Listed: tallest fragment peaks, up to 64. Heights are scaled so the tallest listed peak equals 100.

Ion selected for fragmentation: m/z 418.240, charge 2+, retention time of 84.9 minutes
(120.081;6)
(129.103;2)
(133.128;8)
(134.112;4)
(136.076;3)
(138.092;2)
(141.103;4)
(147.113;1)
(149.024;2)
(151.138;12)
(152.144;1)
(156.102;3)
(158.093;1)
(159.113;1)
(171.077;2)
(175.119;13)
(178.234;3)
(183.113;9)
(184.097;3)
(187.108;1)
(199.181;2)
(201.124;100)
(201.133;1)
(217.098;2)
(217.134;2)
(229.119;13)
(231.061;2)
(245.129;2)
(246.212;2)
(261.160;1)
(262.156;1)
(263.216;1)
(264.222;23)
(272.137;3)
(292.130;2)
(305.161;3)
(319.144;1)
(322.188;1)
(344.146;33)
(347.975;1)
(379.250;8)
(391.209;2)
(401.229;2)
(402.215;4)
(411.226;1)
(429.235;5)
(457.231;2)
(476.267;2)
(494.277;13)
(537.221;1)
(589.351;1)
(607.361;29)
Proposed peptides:
- DLLDDLK[+4.0251] (fairly confident, 95%)
Calculated mass: 834.4637 Da; Share of listed intensity explained: 74%; Measured neutral mass: 834.465 Da; Residues the ladder does not order: D1-L2
Labelled peaks:
(120.081;6) = unassigned
(129.103;2) = unassigned
(133.128;8) = y1-H2O
(134.112;4) = y1-NH3
(136.076;3) = unassigned
(138.092;2) = unassigned
(141.103;4) = unassigned
(147.113;1) = unassigned
(149.024;2) = unassigned
(151.138;12) = y1
(152.144;1) = y1 13C
(156.102;3) = unassigned
(158.093;1) = unassigned
(159.113;1) = unassigned
(171.077;2) = unassigned
(175.119;13) = unassigned
(178.234;3) = unassigned
(183.113;9) = unassigned
(184.097;3) = unassigned
(187.108;1) = unassigned
(199.181;2) = unassigned
(201.124;100) = a2
(201.133;1) = unassigned
(217.098;2) = unassigned
(217.134;2) = unassigned
(229.119;13) = b2
(231.061;2) = int DD
(245.129;2) = unassigned
(246.212;2) = y2-H2O
(261.160;1) = unassigned
(262.156;1) = unassigned
(263.216;1) = unassigned
(264.222;23) = y2
(272.137;3) = unassigned
(292.130;2) = unassigned
(305.161;3) = unassigned
(319.144;1) = unassigned
(322.188;1) = unassigned
(344.146;33) = int LDD
(347.975;1) = unassigned
(379.250;8) = y3
(391.209;2) = unassigned
(401.229;2) = unassigned
(402.215;4) = unassigned
(411.226;1) = unassigned
(429.235;5) = a4
(457.231;2) = b4
(476.267;2) = y4-H2O
(494.277;13) = y4
(537.221;1) = unassigned
(589.351;1) = y5-H2O
(607.361;29) = y5

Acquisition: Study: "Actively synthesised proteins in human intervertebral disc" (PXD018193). organism=Homo sapiens. The digesting enzyme was trypsin. Mass spectrometer Orbitrap Fusion Lumos, fragmentation HCD.